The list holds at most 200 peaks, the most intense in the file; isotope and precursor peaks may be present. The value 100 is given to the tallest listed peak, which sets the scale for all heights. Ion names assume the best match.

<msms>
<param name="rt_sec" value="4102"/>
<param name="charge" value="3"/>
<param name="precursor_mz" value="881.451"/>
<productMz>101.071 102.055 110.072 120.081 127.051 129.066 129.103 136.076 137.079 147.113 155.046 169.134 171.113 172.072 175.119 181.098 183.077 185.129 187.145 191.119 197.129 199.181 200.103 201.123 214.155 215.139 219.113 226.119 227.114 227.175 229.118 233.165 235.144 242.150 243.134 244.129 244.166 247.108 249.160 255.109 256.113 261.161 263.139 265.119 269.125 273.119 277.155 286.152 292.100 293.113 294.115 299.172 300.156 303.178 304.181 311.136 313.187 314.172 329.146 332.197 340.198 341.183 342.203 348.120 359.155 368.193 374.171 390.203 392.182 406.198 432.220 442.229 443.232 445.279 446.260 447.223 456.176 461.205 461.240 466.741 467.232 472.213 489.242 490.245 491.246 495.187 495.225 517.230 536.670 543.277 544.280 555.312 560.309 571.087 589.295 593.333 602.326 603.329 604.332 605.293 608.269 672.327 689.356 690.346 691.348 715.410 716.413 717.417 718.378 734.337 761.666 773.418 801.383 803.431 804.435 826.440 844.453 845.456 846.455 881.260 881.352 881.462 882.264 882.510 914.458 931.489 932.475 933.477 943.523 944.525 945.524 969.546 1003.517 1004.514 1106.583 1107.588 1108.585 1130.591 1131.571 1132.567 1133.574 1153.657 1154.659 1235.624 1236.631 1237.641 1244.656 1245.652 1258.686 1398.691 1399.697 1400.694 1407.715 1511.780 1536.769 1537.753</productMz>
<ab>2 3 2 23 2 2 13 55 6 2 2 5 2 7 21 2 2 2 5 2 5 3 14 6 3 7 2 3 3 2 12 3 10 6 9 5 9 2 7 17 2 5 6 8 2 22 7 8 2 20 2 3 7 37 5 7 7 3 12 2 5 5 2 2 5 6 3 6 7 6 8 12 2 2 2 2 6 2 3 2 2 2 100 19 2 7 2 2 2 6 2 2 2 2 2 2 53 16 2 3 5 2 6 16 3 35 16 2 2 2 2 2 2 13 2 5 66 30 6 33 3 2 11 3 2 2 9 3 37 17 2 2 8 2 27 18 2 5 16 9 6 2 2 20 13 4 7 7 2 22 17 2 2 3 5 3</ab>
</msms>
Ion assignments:
mz,ion
101.071,imm(Q)
102.055,imm(E)
120.081,imm(F)
136.076,imm(Y)
137.079,imm(Y) iso1
171.113,int. LG
175.119,y1
185.129,int. IA
191.119,int. AF-28
199.181,int. IL-28
200.103,int. AQ
201.123,int. DI-28
214.155,int. QI-28
215.139,int. LE-28
219.113,int. AF
226.119,b2-18
227.175,int. IL
229.118,int. DI
233.165,int. FL-28
242.150,int. QI
243.134,int. LE
244.129,b2
249.160,int. IY-28
261.161,int. FL
263.139,b5-18^2+
265.119,int. YE-28
277.155,int. IY
286.152,y2-17
293.113,int. YE
294.115,int. YE iso1
300.156,int. DIA
303.178,y2
304.181,y2 iso1
311.136,int. EAQ-18
313.187,int. AQI
314.172,int. LEA
329.146,int. EAQ
332.197,int. IAF
342.203,int. VEI
359.155,b3
374.171,int. EYV-18
390.203,int. FLE
392.182,int. EYV
406.198,int. IYE
432.220,y3
442.229,int. LEAQ
443.232,int. LEAQ iso1
445.279,int. IAFL
447.223,int. DIAF
456.176,int. YEY
461.240,int. AFLE
466.741,b8^2+
472.213,y4-17
489.242,y4
490.245,y4 iso1
491.246,y4 iso2
543.277,b5
544.280,b5 iso1
602.326,y5
603.329,y5 iso1
604.332,y5 iso2
690.346,b6
691.348,b6 iso1
715.410,y6
716.413,y6 iso1
717.417,y6 iso2
803.431,b7
804.435,b7 iso1
826.440,y7-18
844.453,y7
845.456,y7 iso1
846.455,y7 iso2
914.458,b8-18
932.475,b8
933.477,b8 iso1
943.523,y8
944.525,y8 iso1
945.524,y8 iso2
1003.517,b9
1004.514,b9 iso1
1106.583,y9
1107.588,y9 iso1
1108.585,y9 iso2
1131.571,b10
1132.567,b10 iso1
1133.574,b10 iso2
1235.624,y10
1236.631,y10 iso1
1237.641,y10 iso2
1244.656,b11
1245.652,b11 iso1
1398.691,y11
1399.697,y11 iso1
1400.694,y11 iso2
1407.715,b12
1511.780,y12
1536.769,b13
Candidate sequences: {"N[Deamidated]KDIAFLEAQIYEYVEILGEQR": "99%"}
Modifications: deamidation on N1; Molecular formula: C120H184N28O39; Calculated mass: 2641.3275 Da; Explained intensity: 80%; Organism: Homo sapiens; Neutral mass: 2641.331 Da

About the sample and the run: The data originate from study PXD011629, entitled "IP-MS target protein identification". enzyme=trypsin. The fragmentation method was HCD.